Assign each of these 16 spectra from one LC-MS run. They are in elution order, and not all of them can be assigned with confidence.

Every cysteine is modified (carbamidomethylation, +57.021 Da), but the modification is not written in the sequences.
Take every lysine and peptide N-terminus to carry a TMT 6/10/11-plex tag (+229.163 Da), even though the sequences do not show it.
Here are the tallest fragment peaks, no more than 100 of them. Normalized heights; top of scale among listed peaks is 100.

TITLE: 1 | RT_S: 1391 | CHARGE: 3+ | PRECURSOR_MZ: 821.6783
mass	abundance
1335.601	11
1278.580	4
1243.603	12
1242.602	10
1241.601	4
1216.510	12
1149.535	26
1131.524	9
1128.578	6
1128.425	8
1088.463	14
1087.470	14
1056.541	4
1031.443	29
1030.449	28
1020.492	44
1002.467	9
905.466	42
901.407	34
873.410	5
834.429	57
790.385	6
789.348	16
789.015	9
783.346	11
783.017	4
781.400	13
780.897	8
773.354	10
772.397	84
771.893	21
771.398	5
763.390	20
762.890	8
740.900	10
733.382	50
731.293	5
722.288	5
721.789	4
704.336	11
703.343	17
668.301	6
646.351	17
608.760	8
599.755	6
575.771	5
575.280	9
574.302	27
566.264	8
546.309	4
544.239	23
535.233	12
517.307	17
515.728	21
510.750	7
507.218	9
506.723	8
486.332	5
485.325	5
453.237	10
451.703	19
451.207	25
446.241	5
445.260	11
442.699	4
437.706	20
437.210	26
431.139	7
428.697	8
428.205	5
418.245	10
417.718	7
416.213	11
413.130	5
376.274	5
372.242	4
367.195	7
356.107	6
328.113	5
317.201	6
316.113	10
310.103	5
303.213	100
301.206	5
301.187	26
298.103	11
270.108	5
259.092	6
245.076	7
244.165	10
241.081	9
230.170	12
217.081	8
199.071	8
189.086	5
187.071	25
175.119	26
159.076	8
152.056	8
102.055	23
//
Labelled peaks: no ion series assigned
Proposed peptides: no reliable match

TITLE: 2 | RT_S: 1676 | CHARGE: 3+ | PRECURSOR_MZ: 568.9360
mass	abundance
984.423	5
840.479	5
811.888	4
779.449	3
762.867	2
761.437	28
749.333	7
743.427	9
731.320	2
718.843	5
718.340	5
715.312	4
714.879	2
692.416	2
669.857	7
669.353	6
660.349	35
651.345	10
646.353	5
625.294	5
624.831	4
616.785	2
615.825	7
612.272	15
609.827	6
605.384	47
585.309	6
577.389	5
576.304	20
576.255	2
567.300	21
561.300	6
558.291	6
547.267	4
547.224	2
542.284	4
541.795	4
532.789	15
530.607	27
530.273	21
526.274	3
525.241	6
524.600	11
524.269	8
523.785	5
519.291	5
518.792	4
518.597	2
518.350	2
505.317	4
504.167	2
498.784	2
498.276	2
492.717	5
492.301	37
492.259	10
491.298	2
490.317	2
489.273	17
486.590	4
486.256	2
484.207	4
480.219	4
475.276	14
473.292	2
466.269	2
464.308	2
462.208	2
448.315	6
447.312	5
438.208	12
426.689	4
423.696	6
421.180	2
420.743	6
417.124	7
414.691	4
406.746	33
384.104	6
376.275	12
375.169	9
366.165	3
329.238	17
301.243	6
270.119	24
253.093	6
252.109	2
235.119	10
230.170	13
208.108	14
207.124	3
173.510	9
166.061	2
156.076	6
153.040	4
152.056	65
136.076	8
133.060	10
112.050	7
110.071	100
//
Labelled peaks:
133.060: y1 +N
270.119: y2 +H
438.208: y4 +PA
525.241: y5 +S
612.272: y6 +S
749.333: y7 +H
375.169: y7++
423.696: y8++ +P
329.238: b1 +V
492.301: b2 +Y
605.384: b3 +I
692.416: b4 +S
547.267: b7++ +S(ph)PH
718.340: b11++
252.109: y2-H2O
253.093: y2-NH3
421.180: y4-NH3
731.320: y7-H2O
366.165: y7-H2O++
414.691: y8-H2O++
761.437: b5-H3PO4
498.276: b7-H3PO4++
541.795: b8-H3PO4++
585.309: b9-H3PO4++
625.294: b9-H2O++
669.353: b11-H3PO4++
301.243: a1
464.308: a2
577.389: a3
207.124: internal PH-CO
235.119: internal PH
110.071: Imm-H
136.076: Imm-Y
230.170: intact tag
669.857: b11-H3PO4++ M+1
718.843: b11++ M+1
Proposed peptides:
- VYISS(ph)PHSSPAHN - 0.98

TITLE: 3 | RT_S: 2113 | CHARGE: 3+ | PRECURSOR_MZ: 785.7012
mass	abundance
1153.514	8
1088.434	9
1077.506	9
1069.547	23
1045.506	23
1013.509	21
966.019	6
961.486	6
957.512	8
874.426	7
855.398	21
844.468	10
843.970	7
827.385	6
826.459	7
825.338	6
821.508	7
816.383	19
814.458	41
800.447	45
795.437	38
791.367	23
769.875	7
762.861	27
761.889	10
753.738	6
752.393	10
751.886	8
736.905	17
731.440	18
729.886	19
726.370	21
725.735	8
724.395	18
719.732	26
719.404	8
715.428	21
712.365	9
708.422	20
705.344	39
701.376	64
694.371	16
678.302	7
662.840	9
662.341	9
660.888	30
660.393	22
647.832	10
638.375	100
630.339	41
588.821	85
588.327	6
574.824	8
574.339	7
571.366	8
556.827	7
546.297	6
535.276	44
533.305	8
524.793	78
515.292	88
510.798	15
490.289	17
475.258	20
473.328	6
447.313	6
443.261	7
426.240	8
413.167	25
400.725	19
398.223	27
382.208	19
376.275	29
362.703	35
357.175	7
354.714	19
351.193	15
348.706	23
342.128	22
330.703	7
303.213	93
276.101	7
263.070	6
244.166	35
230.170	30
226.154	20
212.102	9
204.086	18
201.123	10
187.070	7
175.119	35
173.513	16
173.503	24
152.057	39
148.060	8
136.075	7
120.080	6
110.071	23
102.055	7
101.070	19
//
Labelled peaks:
148.060: y1 +E
800.447: b5
400.725: b5++
1069.547: b8 +GPD
535.276: b8++
647.832: b11++ +GPA
705.344: b12++ +D
762.861: b13++ +D
791.367: b14++ +G
855.398: b16++ +AG
101.070: Imm-Q
102.055: Imm-E
230.170: intact tag
Proposed peptides:
- LREGDGPDGPADDGAGAQADLE - 0.80

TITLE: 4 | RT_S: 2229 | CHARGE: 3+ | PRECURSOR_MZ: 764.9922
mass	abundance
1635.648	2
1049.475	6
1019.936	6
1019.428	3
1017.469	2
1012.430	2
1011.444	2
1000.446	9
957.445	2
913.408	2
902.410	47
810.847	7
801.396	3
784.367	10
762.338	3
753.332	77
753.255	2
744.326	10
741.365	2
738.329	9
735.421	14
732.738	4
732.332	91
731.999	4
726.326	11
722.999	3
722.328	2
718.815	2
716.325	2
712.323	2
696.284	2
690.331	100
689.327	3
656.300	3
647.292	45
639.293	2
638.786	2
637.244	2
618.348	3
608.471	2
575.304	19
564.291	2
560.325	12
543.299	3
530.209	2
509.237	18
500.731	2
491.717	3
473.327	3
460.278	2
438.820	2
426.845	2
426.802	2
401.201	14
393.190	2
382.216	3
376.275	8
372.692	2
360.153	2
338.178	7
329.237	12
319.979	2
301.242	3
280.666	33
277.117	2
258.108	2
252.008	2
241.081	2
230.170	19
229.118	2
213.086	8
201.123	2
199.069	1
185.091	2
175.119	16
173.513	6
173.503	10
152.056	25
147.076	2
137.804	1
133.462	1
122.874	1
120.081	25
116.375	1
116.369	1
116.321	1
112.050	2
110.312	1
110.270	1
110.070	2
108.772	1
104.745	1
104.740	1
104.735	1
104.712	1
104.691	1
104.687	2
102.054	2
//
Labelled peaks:
175.119: y1 +R
560.325: y4 +TQR
280.666: y4++
338.178: y5++ +D
696.284: y11++
329.237: b1 +V
460.278: b2 +M
575.304: b3 +D
690.331: b4 +D
902.410: b6 +PD
1049.475: b7 +F
543.299: y4-NH3
372.692: y6-H3PO4++
801.396: y7-H3PO4
401.201: y7-H3PO4++
1017.469: y9-H3PO4
509.237: y9-H3PO4++
647.292: y11-H3PO4++
753.332: y13-H3PO4++
810.847: y14-H3PO4++
1635.648: b13-H3PO4
301.242: a1
732.332: prec-H3PO4+++
185.091: internal DP-CO
213.086: internal DP
277.117: internal FE
360.153: internal PDF
102.054: Imm-E
120.081: Imm-F
230.170: intact tag
Proposed peptides:
- VMDDPDFESEGS(ph)DTQRR - 0.98

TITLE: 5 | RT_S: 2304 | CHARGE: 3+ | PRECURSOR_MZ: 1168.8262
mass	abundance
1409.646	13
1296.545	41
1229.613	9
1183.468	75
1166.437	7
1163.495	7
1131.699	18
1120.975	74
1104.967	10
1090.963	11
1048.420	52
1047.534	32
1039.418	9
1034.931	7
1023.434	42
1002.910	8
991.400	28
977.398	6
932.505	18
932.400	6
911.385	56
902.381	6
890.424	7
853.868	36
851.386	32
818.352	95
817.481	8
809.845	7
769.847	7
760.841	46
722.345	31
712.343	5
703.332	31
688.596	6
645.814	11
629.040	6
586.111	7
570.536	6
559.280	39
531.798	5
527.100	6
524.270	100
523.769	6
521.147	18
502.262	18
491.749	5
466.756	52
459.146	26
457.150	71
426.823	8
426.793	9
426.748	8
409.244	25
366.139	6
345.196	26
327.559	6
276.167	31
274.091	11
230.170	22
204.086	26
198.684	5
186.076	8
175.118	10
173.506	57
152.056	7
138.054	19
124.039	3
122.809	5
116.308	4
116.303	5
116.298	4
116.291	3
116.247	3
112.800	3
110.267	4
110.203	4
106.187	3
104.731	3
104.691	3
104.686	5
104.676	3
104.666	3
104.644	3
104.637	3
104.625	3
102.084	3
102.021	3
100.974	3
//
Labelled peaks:
175.118: y1 +R
276.167: y2 +T
502.262: y4 +PE
559.280: y5 +G
722.345: y6 +Y
851.386: y7 +E
1023.434: y9 +GD
1183.468: y10 +C
1296.545: y11 +I
1409.646: y12 +L
345.196: b1 +D
817.481: b3 +KD
409.244: b3++
932.505: b4 +D
466.756: b4++
1047.534: b5 +D
524.270: b5++
645.814: b8++ +GGE
703.332: b9++ +D
760.841: b10++ +D
818.352: b11++ +D
853.868: b12++ +A
911.385: b13++ +N(deam)
991.400: b14++ +C
1048.420: b15++ +N
1104.967: b16++ +L
1166.437: y10-NH3
809.845: b11-NH3++
902.381: b13-H2O++
1039.418: b15-H2O++
230.170: intact tag
Proposed peptides:
- DKDDDGGEDDDAN(deam)CNLICGDEYGPETR - 0.98

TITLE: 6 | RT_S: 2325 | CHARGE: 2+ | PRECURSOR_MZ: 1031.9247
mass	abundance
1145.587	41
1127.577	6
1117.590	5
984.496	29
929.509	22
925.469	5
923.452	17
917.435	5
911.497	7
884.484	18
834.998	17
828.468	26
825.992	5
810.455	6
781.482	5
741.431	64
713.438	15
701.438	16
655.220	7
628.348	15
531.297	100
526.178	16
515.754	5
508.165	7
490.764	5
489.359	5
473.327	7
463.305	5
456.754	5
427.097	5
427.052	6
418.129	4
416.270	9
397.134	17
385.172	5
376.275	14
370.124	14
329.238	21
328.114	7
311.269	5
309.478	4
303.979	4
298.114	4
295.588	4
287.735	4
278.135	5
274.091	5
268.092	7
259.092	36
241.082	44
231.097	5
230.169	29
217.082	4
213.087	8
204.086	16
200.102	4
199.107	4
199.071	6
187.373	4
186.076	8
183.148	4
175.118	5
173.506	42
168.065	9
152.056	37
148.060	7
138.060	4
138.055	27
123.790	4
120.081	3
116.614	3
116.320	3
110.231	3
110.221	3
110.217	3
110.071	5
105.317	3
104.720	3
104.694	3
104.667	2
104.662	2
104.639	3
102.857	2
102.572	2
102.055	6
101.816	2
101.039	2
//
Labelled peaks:
148.060: y1 +E
329.238: b1 +V
416.270: b2 +S
531.297: b3 +D
628.348: b4 +P
741.431: b5 +I
828.468: b6 +S
929.509: b7 +T
1145.587: b9 +SE
259.092: y2-H2O
810.455: b6-H2O
911.497: b7-H2O
1127.577: b9-H2O
713.438: a5
1117.590: a9
102.055: Imm-E
230.169: intact tag
Proposed peptides:
- VSDPISTSESS(ph)EEEEE - 0.90
- VSDPISTSES(ph)SEEEEE - 0.05
Positional isomers that this scan does not fully resolve.

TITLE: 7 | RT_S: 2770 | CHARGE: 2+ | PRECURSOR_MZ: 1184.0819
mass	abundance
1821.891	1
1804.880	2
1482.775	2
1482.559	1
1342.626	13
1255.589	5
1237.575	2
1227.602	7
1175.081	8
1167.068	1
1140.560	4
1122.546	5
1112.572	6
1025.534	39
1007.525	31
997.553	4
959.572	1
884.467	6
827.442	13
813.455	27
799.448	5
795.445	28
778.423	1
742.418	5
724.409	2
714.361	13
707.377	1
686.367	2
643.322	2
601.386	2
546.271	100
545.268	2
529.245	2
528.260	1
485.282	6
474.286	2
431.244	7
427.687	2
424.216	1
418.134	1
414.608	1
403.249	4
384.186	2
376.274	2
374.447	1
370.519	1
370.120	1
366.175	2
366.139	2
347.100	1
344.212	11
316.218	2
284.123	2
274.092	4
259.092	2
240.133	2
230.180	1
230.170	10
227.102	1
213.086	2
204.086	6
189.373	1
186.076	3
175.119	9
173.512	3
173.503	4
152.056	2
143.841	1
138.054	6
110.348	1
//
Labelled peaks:
175.119: y1 +R
742.418: y7
813.455: y8 +A
1025.534: y10 +PD
1140.560: y11 +D
1255.589: y12 +D
1821.891: y18
344.212: b1 +N
431.244: b2 +S
546.271: b3 +D
643.322: b4 +P
714.361: b5 +A
827.442: b6 +L
884.467: b7 +G
997.553: b8 +L
1112.572: b9 +D
1227.602: b10 +D
1342.626: b11 +D
1007.525: y10-H2O
1122.546: y11-H2O
1237.575: y12-H2O
1804.880: y18-NH3
528.260: b3-H2O
529.245: b3-NH3
316.218: a1
403.249: a2
686.367: a5
799.448: a6
1175.081: prec-H2O++
213.086: internal DP
284.123: internal DPA
384.186: internal P(ox)AAQ
230.170: intact tag
Proposed peptides:
- NSDPALGLDDDPDAP(ox)AAQLAR - 0.65

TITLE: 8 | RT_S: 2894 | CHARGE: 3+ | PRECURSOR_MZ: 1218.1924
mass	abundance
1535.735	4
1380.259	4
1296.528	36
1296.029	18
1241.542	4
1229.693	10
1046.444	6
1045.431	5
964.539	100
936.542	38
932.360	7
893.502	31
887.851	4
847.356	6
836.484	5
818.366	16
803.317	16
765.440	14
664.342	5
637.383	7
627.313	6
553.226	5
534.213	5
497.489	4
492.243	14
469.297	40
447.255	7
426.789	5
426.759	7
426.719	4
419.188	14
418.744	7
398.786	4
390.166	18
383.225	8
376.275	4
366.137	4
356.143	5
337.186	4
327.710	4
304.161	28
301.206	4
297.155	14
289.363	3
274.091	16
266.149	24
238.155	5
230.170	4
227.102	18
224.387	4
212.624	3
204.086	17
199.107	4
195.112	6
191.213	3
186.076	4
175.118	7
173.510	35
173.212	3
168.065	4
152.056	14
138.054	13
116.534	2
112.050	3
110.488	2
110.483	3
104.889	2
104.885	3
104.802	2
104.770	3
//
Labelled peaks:
175.118: y1 +R
304.161: y2 +E
419.188: y3 +D
534.213: y4 +D
301.206: b1 +A
469.297: b3 +PA
637.383: b5 +PA
765.440: b6 +Q
836.484: b7 +A
893.502: b8 +G
964.539: b9 +A
1229.693: b12 +PPA
803.317: y7-H3PO4
932.360: y8-H3PO4
1045.431: y9-H3PO4
1296.029: y22-H3PO4++
936.542: a9
195.112: internal PP
199.107: internal PE-CO
227.102: internal PE
266.149: internal PAP
297.155: internal PAQ
337.186: internal PAPA
356.143: internal PEE
390.166: internal PEY
492.243: internal PPAPE
553.226: internal PEYY
230.170: intact tag
1296.528: y22-H3PO4++ M+1
Proposed peptides:
- APAPAQAGAPPAPEYYPEEDEELES(ph)AEDDER - 0.99

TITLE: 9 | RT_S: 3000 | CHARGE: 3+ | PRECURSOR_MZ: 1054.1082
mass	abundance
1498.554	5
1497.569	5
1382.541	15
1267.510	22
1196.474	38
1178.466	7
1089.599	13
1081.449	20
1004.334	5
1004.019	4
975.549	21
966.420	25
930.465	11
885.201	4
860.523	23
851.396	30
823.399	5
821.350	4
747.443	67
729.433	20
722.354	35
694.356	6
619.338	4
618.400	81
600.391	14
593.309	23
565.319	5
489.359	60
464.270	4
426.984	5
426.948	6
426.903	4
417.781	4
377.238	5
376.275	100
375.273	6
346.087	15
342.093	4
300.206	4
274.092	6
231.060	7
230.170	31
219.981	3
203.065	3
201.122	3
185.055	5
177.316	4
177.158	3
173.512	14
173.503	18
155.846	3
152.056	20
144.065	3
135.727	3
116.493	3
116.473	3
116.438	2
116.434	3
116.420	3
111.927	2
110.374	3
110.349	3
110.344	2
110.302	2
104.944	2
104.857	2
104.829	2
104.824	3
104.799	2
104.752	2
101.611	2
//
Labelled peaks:
376.275: y1 +K
489.359: y2 +L
618.400: y3 +E
747.443: y4 +E
860.523: y5 +L
975.549: y6 +D
1089.599: y7 +N
377.238: b1 +F
464.270: b2 +S
593.309: b3 +E
722.354: b4 +E
851.396: b5 +E
966.420: b6 +D
1081.449: b7 +D
1196.474: b8 +D
1267.510: b9 +A
1382.541: b10 +D
1497.569: b11 +D
600.391: y3-H2O
729.433: y4-H2O
1178.466: b8-H2O
565.319: a3
694.356: a4
823.399: a5
203.065: internal DD-CO
231.060: internal DD
346.087: internal DDD
230.170: intact tag
Proposed peptides:
- FSEEEDDDADDDDDDNNDLEELK - 0.99

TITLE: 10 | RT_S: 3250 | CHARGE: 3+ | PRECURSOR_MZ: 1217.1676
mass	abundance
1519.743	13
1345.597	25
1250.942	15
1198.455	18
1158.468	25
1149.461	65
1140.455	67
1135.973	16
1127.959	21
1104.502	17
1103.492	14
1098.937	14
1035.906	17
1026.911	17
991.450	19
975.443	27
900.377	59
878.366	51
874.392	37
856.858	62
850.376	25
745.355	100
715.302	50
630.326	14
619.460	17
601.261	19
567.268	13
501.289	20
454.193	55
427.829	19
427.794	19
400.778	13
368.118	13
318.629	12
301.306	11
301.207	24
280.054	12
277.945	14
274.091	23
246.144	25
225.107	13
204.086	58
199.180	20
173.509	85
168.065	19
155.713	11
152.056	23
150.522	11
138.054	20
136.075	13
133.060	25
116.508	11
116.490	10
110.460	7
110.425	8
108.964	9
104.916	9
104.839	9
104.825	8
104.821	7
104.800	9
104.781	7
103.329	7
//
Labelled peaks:
133.060: y1 +N
246.144: y2 +L
301.207: b1 +A
501.289: b3 +AE
630.326: b4 +E
745.355: b5 +D
874.392: b6 +E
975.443: b7 +T
1103.492: b8 +Q
1345.597: b10 +NQ
856.858: b13++ +HDD
900.377: b14++ +S
1035.906: b17-H2O++
1158.468: b20-H3PO4++
1198.455: b20-H2O++
368.118: internal HDD
454.193: internal PSGPD
601.261: internal PSGPDF
136.075: Imm-Y
1104.502: b8 M+1
Proposed peptides:
- AAEEDETQNQHDDSSSDSGT(ph)PSGPDFNYILN - 0.25
- AAEEDETQNQHDDSSS(ph)DSGTPSGPDFNYILN - 0.25
- AAEEDETQNQHDDSS(ph)SDSGTPSGPDFNYILN - 0.15
- AAEEDETQNQHDDSSSDS(ph)GTPSGPDFNYILN - 0.15
Positional isomers that this scan does not fully resolve.

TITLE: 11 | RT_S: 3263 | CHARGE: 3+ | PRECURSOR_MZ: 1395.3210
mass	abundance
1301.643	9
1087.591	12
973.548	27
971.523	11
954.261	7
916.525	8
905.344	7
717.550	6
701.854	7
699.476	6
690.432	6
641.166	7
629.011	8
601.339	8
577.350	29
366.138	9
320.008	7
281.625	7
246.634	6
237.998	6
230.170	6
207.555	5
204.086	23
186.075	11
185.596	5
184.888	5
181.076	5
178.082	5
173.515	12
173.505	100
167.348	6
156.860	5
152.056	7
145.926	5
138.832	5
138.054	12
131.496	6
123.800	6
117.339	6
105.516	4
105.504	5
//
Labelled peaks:
577.350: y4
690.432: y5 +L
916.525: y7 +PE
973.548: y8 +G
1087.591: y9 +N
601.339: b3 +IEE
971.523: b6 +QEL
1301.643: b9 +SEN
230.170: intact tag
Proposed peptides:
- IEEQELSENTS(ph)LPAEEANGSLSEEEANGPELGSGK picked at isotope +1 - 0.20
- IEEQELSENTSLPAEEANGSLS(ph)EEEANGPELGSGK picked at isotope +1 - 0.15
- IEEQELSENTSLPAEEANGS(ph)LSEEEANGPELGSGK picked at isotope +1 - 0.15
- IEEQELSENT(ph)SLPAEEANGSLSEEEANGPELGSGK picked at isotope +1 - 0.05
Positional isomers that this scan does not fully resolve.

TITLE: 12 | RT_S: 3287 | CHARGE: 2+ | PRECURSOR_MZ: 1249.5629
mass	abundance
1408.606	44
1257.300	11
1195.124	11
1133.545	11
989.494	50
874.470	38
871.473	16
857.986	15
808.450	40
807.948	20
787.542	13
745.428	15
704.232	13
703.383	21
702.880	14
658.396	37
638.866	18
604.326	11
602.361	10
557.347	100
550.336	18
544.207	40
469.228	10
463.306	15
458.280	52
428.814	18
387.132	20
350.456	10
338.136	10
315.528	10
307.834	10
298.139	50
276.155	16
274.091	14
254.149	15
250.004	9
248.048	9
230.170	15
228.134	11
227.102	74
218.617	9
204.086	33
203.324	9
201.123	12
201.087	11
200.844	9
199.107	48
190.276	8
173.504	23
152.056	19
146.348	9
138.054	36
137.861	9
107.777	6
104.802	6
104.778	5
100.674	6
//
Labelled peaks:
276.155: y3 +LSG
458.280: b2 +EV
557.347: b3 +V
658.396: b4 +T
745.428: b5 +S
874.470: b6 +E
989.494: b7 +D
1133.545: b9 +GS
1408.606: b11 +DC
298.139: internal PEA
387.132: internal CPE
544.207: internal PEAMD
230.170: intact tag
Proposed peptides:
- EVVTSEDGSDCPEAMDLGTLSG - 0.90

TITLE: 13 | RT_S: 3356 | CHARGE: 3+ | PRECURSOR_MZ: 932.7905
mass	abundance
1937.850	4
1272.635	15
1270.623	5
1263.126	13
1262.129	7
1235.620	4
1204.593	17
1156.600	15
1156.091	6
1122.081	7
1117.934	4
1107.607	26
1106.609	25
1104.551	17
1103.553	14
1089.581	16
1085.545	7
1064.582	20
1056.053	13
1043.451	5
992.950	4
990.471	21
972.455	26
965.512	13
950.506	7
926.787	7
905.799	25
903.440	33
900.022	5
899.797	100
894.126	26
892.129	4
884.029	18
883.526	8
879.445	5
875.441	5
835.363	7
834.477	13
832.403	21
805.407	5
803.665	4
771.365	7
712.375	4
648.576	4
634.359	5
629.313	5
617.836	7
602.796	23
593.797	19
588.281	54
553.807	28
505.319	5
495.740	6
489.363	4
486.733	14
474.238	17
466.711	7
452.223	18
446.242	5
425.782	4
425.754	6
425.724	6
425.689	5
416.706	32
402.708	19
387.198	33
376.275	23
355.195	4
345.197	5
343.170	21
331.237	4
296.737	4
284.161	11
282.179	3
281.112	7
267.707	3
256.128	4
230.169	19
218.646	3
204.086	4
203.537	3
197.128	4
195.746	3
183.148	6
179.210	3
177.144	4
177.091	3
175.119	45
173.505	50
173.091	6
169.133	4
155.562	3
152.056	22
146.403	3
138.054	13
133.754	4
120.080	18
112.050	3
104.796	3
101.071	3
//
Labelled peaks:
175.119: y1 +R
387.198: y3 +PD
602.796: y11++
1104.551: y21++
345.197: b1 +D
474.238: b2 +E
588.281: b3 +N
832.403: b5 +PF
903.440: b6 +A
990.471: b7 +S
1103.553: b8 +L
1204.593: b9 +T
1106.609: y11-H3PO4
553.807: y11-H3PO4++
617.836: y12-H3PO4++
972.455: b7-H2O
1085.545: b8-H2O
1156.091: b21-H3PO4++
1262.129: b23-H3PO4++
446.242: a2
875.441: a6
899.797: prec-H3PO4+++
926.787: prec-NH3+++
173.091: internal TA
282.179: internal PIA
101.071: Imm-Q
120.080: Imm-F
230.169: intact tag
1107.607: y11-H3PO4 M+1
1156.600: b21-H3PO4++ M+1
Proposed peptides:
- DENPFASLTATSQPIAAAARS(ph)PDR picked at isotope +1 - 0.99

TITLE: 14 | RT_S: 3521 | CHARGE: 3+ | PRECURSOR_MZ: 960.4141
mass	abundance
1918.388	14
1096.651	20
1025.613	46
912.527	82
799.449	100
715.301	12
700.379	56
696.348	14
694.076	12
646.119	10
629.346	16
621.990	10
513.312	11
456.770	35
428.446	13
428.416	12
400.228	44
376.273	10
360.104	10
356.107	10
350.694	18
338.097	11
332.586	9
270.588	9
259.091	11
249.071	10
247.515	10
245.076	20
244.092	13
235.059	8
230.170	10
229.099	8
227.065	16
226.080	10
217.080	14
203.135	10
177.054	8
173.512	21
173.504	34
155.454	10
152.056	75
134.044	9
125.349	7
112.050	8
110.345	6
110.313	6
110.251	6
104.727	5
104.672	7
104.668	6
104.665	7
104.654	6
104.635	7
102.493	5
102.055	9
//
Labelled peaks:
134.044: y1 +D
249.071: y2 +D
629.346: b4
700.379: b5 +A
799.449: b6 +V
912.527: b7 +L
1025.613: b8 +L
1096.651: b9 +A
360.104: y3-H2O
102.055: Imm-E
230.170: intact tag
Proposed peptides:
- AAQEAVLLAAENEESEEDEDEEDD - 0.90

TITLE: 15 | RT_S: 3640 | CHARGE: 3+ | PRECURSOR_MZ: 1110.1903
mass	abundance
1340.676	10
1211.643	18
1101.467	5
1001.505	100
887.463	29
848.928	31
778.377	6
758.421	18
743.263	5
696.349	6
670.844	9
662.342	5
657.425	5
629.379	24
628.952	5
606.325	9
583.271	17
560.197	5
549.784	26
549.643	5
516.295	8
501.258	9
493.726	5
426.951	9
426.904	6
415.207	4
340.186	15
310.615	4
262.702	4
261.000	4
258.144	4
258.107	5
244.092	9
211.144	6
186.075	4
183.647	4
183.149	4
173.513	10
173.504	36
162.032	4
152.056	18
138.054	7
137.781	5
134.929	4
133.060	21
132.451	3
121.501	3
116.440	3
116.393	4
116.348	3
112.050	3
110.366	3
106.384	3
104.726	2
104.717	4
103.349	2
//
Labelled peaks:
133.060: y1 +N
516.295: b3 +GTQ
629.379: b4 +I
758.421: b5 +E
887.463: b6 +E
1001.505: b7 +N
1211.643: b9 +PL
1340.676: b10 +E
258.107: y3-NH3
183.149: internal PL-CO
211.144: internal PL
244.092: internal EN
340.186: internal PLE
583.271: internal PLEEN
696.349: internal PLEENI
Proposed peptides:
- GTQIEENPLEENILAGEAASQAGDSGNEAAN - 0.90

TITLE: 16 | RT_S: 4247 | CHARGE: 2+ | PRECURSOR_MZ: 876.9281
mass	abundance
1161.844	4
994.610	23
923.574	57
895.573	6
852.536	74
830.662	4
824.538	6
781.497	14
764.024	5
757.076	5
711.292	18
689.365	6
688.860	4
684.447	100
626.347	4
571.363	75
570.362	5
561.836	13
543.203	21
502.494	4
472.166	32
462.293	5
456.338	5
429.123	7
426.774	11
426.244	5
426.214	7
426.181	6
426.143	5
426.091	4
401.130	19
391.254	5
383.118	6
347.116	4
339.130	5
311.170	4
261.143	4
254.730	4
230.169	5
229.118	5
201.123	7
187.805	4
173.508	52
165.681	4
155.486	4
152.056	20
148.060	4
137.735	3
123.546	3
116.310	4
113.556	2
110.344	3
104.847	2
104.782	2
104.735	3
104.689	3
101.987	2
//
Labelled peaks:
148.060: y1 +E
261.143: y2 +I
456.338: b2 +LL
571.363: b3 +D
684.447: b4 +L
781.497: b5 +P
852.536: b6 +A
923.574: b7 +A
994.610: b8 +A
824.538: a6
895.573: a7
201.123: internal LD-CO
229.118: internal LD
311.170: internal PAAA
230.169: intact tag
Proposed peptides:
- LLDLPAAASS(ph)EDIE - 0.60
- LLDLPAAAS(ph)SEDIE - 0.35
Positional isomers that this scan does not fully resolve.

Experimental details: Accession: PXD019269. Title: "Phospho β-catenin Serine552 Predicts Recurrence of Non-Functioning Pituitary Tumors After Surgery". In terms of species, the sample is from Homo sapiens. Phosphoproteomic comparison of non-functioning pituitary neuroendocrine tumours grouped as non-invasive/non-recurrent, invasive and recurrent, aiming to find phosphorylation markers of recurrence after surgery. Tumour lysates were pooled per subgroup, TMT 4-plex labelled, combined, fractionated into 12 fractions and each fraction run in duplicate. SDS lysis of frozen tumour tissue, pooling per subgroup, trypsin digestion, TMT 4-plex labelling, basic pH RP fractionation into 12 fractions, TiO2 phosphopeptide enrichment; nanoLC-MS/MS on Orbitrap Fusion/Velos, HCD, data-dependent. Sample conditions: material: pituitary tumour tissue; clinical group: non-functioning pituitary tumour; extract: TiO2 phosphopeptide enrichment; tmt channels: non-invasive/non-recurrent (126), invasive (127, 129), recurrent (130); fraction: bRPLC fraction 3. The digest was prepared with trypsin. Peptide fragmentation: HCD.